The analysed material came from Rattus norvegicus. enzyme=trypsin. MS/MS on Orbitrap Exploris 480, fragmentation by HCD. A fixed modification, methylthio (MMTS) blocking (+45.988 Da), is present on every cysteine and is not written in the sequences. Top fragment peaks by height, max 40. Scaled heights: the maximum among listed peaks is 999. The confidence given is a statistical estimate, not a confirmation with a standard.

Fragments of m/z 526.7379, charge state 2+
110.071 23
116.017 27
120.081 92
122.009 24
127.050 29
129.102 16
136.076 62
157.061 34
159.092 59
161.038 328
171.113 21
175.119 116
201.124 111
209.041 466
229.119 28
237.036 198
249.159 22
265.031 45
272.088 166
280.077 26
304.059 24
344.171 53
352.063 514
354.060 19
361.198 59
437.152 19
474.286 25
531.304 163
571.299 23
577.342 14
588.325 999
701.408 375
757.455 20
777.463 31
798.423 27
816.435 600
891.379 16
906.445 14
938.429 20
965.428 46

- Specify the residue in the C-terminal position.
  R, arginine.

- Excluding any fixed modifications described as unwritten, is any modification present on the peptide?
  The answer is no.

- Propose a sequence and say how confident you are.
  SCDLGGLWR
Conf.: very strong, 99%

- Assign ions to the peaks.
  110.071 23 unknown
116.017 27 unknown
120.081 92 unknown
122.009 24 unknown
127.050 29 unknown
129.102 16 unknown
136.076 62 unknown
157.061 34 unknown
159.092 59 imm(W)
161.038 328 unknown
171.113 21 internal LG
175.119 116 y1
201.124 111 internal DL-CO
209.041 466 a2
229.119 28 internal DL
237.036 198 b2
249.159 22 unknown
265.031 45 internal CD
272.088 166 unknown
280.077 26 unknown
304.059 24 unknown
344.171 53 y2-NH3
352.063 514 b3
354.060 19 unknown
361.198 59 y2
437.152 19 unknown
474.286 25 y3
531.304 163 y4
571.299 23 y5-NH3
577.342 14 unknown
588.325 999 y5
701.408 375 y6
757.455 20 unknown
777.463 31 unknown
798.423 27 y7-H2O
816.435 600 y7
891.379 16 unknown
906.445 14 unknown
938.429 20 unknown
965.428 46 y8

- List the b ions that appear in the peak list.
  b2 and b3.

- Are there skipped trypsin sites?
  No, none.

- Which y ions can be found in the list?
  y1, y2, y3, y4, y5, y6, y7 and y8.